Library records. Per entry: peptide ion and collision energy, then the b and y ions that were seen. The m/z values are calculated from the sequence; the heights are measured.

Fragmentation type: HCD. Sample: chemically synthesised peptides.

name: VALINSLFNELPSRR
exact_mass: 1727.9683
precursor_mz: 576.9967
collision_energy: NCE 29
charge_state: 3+
ms2:
- [666.85, 999, "y11^2"]
- [779.94, 708, "y13^2"]
- [723.40, 682, "y12^2"]
- [815.46, 360, "y14^2"]
- [171.11, 227, "b2"]
- [609.83, 207, "y10^2"]
- [284.20, 161, "b3"]
- [566.32, 57, "y9^2"]
- [509.78, 51, "y8^2"]
- [175.12, 25, "y1"]
- [515.30, 19, "y4"]
- [397.28, 14, "b4"]
- [628.39, 13, "y5"]
- [314.70, 10, "y5^2"]
- [436.24, 6, "y7^2"]
- [757.43, 4, "y6"]
- [1018.54, 3, "y8"]
- [511.32, 3, "b5"]
- [871.47, 3, "y7"]

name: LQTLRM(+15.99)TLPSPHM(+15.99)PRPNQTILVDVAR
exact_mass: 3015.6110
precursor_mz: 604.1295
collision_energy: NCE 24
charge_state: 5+
ms2:
- [559.32, 999, "y5"]
- [682.03, 996, "y18^3"]
- [672.40, 905, "y6"]
- [460.25, 751, "y4"]
- [744.72, 741, "b19^3"]
- [242.15, 587, "b2"]
- [782.41, 540, "b20^3"]
- [588.32, 452, "y15^3"]
- [739.93, 319, "y13^2"]
- [597.98, 313, "b15^3"]
- [820.11, 269, "b21^3"]
- [345.22, 265, "y3"]
- [430.74, 211, "b7^2"]
- [336.71, 154, "y6^2"]
- [813.44, 152, "y14^2"]
- [620.67, 128, "y16^3"]
- [280.16, 128, "y5^2"]
- [487.28, 122, "b8^2"]
- [860.47, 114, "b7"]
- [785.49, 111, "y7"]
- [175.12, 103, "y1"]
- [711.03, 93, "b18^3"]
- [668.35, 87, "b17^3"]
- [973.55, 80, "b8"]
- [246.16, 78, "y2"]
- [1022.54, 78, "y18^2"]
- [306.70, 50, "b5^2"]
- [393.25, 46, "y7^2"]
- [343.20, 45, "b3"]

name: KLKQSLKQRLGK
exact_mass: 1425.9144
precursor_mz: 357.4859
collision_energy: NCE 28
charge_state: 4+
ms2:
- [433.61, 999, "y11^3"]
- [529.33, 828, "y9^2"]
- [601.38, 659, "y5"]
- [365.24, 601, "y6^2"]
- [465.30, 588, "y8^2"]
- [593.37, 542, "y10^2"]
- [395.92, 441, "y10^3"]
- [729.47, 284, "y6"]
- [585.37, 201, "b5"]
- [242.19, 189, "b2"]
- [421.78, 177, "y7^2"]
- [147.11, 150, "y1"]
- [301.19, 134, "y5^2"]
- [427.61, 120, "b11^3"]
- [204.13, 118, "y2"]
- [929.59, 105, "y8"]
- [473.32, 90, "y4"]
- [317.22, 86, "y3"]
- [310.53, 81, "y8^3"]

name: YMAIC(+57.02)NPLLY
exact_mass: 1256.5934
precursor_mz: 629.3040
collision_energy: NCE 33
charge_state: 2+
ms2:
- [182.08, 999, "y1"]
- [753.31, 876, "b6"]
- [295.17, 360, "y2"]
- [366.15, 248, "b3"]
- [479.23, 204, "b4"]
- [295.11, 164, "b2"]
- [639.26, 156, "b5"]
- [850.36, 141, "b7"]